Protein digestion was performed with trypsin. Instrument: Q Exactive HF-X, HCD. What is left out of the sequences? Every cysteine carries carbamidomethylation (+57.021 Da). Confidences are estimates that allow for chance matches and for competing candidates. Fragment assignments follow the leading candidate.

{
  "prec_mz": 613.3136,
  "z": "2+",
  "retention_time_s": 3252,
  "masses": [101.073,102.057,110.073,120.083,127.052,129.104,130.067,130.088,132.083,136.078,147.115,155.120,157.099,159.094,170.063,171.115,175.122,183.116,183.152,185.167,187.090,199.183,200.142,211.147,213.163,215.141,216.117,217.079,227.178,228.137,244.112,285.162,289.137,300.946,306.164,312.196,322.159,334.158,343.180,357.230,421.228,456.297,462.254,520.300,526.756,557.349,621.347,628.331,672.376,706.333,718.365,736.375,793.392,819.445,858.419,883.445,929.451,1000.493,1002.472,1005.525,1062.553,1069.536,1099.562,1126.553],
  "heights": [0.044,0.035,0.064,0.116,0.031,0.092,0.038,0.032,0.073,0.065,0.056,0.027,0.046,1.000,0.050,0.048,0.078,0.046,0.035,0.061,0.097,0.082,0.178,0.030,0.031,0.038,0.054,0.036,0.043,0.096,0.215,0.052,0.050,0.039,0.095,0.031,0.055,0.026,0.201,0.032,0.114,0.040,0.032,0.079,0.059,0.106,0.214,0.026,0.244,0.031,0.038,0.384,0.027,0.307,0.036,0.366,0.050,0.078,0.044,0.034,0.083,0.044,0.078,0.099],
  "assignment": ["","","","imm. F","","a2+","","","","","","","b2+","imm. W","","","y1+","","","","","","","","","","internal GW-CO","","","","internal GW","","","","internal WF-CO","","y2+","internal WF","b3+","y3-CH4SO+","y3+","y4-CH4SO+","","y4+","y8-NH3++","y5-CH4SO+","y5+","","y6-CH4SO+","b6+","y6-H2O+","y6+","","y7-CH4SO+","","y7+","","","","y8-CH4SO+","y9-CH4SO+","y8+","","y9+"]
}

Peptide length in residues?
Number of residues: 10.

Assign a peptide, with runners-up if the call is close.
- VGWFDTVVM(+15.99)R [0.99]
Probably co-isolated: NLGIQTIVAATESGHTAR (3+, m/z 613.67): b2+ 228.137, b3+ 285.162, y8+ 858.419, y9+ 929.451, y10+ 1000.493, y11+ 1099.562